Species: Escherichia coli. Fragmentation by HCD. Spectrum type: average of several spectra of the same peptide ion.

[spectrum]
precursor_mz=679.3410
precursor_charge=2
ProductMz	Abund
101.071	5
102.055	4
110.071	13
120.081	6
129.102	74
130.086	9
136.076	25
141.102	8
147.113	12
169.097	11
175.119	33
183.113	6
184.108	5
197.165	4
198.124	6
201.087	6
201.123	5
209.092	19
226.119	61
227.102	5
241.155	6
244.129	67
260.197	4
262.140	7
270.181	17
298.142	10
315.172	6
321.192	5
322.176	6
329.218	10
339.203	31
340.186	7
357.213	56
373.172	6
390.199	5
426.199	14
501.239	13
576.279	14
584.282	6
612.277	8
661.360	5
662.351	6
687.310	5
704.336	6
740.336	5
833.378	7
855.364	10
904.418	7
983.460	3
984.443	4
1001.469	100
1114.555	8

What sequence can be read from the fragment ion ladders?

From precursor m/z 679.3410 and charge 2+, the neutral mass comes to 1356.667 Da.

y ions in order from the C-terminus, measured from water plus a proton (19.018):
y1 147.113: +128.095 = K
y2 262.140: +115.027 = D
y3 390.199: +128.059 = Q
y4 576.279: +186.080 = W
y5 704.336: +128.057 = Q
y6 833.378: +129.042 = E
y7 904.418: +71.040 = A
y8 1001.469: +97.051 = P
y9 1114.555: +113.086 = L/I
Gap from the last y ion to MH+: 243.12 = a gap that fits D + K, or G + W, or R + S (order open)

With a proton (1.007) as the starting point, the b ladder from the N-terminus reads:
b2 244.129: +243.122 = a gap that fits D + K, or R + S (order open)
b3 357.213: +113.084 = L/I

Together the steps give <243.122>LPAEQWQDK, with each open stretch written as its mass. Read L as L or I.

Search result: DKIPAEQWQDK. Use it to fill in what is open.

DK accounts for the 243.122 gap (calc. 243.122).
Calculated mass 1356.667 Da; observed 1356.667 Da.

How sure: 99%
Labelled peaks:
147.113  y1
262.140  y2
390.199  y3
576.279  y4
704.336  y5
833.378  y6
904.418  y7
1001.469  y8
501.239  y8^2+
1114.555  y9
244.129  b2
357.213  b3
129.102  y1-18
130.086  y1-17
373.172  y3-17
687.310  y5-17
983.460  y8-18
984.443  y8-17
226.119  b2-18
227.102  b2-17
339.203  b3-18
340.186  b3-17
329.218  a3
141.102  PA-28 internal
169.097  PA internal
201.087  AE internal
298.142  PAE internal
426.199  PAEQ internal
612.277  PAEQW internal
740.336  PAEQWQ internal
101.071  Q immonium
102.055  E immonium